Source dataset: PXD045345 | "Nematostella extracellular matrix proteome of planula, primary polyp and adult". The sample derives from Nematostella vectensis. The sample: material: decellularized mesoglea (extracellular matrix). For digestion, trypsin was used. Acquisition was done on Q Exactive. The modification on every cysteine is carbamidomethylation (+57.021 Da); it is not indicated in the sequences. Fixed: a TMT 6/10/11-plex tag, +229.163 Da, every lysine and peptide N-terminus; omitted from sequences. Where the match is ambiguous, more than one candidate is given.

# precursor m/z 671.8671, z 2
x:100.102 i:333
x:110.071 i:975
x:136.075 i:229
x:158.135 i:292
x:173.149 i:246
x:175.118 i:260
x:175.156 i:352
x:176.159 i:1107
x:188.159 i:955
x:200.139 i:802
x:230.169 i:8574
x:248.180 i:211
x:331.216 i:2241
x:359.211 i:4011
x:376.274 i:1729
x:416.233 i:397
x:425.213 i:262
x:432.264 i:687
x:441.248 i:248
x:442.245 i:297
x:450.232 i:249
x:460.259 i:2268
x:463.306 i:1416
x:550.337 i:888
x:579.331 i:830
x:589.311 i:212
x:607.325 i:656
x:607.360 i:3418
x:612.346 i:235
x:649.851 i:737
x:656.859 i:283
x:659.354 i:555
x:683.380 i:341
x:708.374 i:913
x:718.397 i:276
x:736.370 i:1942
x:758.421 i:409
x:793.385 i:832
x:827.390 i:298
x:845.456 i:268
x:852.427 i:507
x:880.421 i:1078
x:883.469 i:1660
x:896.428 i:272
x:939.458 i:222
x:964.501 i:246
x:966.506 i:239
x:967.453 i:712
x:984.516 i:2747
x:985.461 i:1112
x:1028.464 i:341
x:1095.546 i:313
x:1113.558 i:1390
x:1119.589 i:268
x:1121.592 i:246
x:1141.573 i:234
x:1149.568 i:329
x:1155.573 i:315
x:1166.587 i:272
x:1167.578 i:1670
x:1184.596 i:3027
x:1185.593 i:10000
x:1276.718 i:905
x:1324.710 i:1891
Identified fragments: 376.274 -> y1 +K | 463.306 -> y2 +S | 550.337 -> y3 +S | 607.360 -> y4 +G | 883.469 -> y6 +FE | 984.516 -> y7 +T | 359.211 -> b1 +E | 460.259 -> b2 +T | 607.325 -> b3 +F | 736.370 -> b4 +E | 793.385 -> b5 +G | 880.421 -> b6 +S | 967.453 -> b7 +S | 718.397 -> y5-H2O | 966.506 -> y7-H2O | 589.311 -> b3-H2O | 331.216 -> a1 | 432.264 -> a2 | 579.331 -> a3 | 708.374 -> a4 | 852.427 -> a6 | 939.458 -> a7 | 230.169 -> intact tag
Shortlist: {"ETFEGSSK": 0.99}
Theoretical neutral mass: 1341.7182 Da; Error: +1.1 ppm; Cleavages seen: 7 of 7; Source protein: Endothelin-converting enzyme 1 (NEMVEDRAFT_v1g192985, A7SSB1); Neutral mass: 1341.720 Da